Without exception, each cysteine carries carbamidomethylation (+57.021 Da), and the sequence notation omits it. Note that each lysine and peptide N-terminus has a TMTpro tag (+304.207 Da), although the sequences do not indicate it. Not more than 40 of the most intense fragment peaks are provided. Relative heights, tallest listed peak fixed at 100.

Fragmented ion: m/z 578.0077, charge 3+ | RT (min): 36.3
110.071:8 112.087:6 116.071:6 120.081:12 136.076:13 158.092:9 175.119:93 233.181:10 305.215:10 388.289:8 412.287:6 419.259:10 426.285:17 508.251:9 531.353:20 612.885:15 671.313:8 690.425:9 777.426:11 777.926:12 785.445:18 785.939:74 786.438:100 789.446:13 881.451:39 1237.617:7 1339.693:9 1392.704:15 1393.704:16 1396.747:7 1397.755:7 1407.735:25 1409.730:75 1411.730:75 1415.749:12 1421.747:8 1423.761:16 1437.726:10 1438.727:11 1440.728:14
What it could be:
1) NKPLYFADR, probability 99%
Modified residues: only the fixed ones; Formula: C68[13C]14H128N16[15N]4O20; Calculated monoisotopic mass: 1730.9965 Da; Intensity explained: 31%; Bond coverage: 5 of 8; Taxon: Homo sapiens; Measured neutral mass: 1731.001 Da; Peptide ends: one end was not made by the enzyme; Order not shown by the fragments: P3-L4, F6-D8
Peak assignments:
110.071 8 n/a
112.087 6 imm R-17
116.071 6 n/a
120.081 12 imm F
136.076 13 imm Y
158.092 9 y1-17
175.119 93 y1
233.181 10 n/a
305.215 10 intact tag
388.289 8 n/a
412.287 6 n/a
419.259 10 b1
426.285 17 b2^2
508.251 9 y4
531.353 20 b4^2
612.885 15 b5^2
671.313 8 y5
690.425 9 n/a
777.426 11 n/a
777.926 12 n/a
785.445 18 n/a
785.939 74 n/a
786.438 100 n/a
789.446 13 n/a
881.451 39 y7
1237.617 7 n/a
1339.693 9 n/a
1392.704 15 n/a
1393.704 16 n/a
1396.747 7 n/a
1397.755 7 n/a
1407.735 25 n/a
1409.730 75 n/a
1411.730 75 n/a
1415.749 12 n/a
1421.747 8 n/a
1423.761 16 n/a
1437.726 10 n/a
1438.727 11 n/a
1440.728 14 n/a

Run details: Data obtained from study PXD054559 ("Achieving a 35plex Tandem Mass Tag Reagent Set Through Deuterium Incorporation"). The material is from Homo sapiens. Conditions of this sample: material: cells. Enzymatic digestion was performed using trypsin. Fragmentation was carried out by HCD.